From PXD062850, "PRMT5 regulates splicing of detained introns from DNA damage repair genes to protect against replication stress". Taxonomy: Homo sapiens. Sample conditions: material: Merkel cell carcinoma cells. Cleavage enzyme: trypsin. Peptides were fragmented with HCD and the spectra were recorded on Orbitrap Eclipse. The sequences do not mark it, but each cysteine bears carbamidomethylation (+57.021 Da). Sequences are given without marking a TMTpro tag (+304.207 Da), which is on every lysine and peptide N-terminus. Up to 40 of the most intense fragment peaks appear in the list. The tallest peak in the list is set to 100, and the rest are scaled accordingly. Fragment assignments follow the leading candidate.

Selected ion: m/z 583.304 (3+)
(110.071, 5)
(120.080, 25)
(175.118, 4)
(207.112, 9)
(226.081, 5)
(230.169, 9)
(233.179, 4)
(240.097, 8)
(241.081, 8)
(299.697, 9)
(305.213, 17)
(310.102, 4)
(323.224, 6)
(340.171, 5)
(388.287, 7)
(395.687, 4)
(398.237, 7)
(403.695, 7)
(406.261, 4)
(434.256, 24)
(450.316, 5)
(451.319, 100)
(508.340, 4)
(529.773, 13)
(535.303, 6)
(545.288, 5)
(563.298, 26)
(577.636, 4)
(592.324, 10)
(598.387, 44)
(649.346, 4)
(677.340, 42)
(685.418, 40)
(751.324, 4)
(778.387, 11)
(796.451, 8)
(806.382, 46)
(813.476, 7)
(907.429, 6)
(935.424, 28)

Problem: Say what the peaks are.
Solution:
120.080 immonium F
299.697 y2++
305.213 tag ion
398.237 y4-H2O++
406.261 a1+
434.256 b1+
451.319 y1+
535.303 a2+
545.288 b2-H2O+
563.298 b2+
598.387 y2+
649.346 a3+
677.340 b3+
685.418 y3+
778.387 a4+
796.451 y4-NH3+
806.382 b4+
813.476 y4+
907.429 a5+
935.424 b5+

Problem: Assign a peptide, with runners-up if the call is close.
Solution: EENEEQSFK 99%

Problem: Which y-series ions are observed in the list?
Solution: y1, y2, y3 and y4.

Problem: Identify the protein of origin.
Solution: Kinesin-like protein KIF13B (KIF13B, Q9NQT8), residues 137 to 145.

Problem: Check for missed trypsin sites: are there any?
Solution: Zero.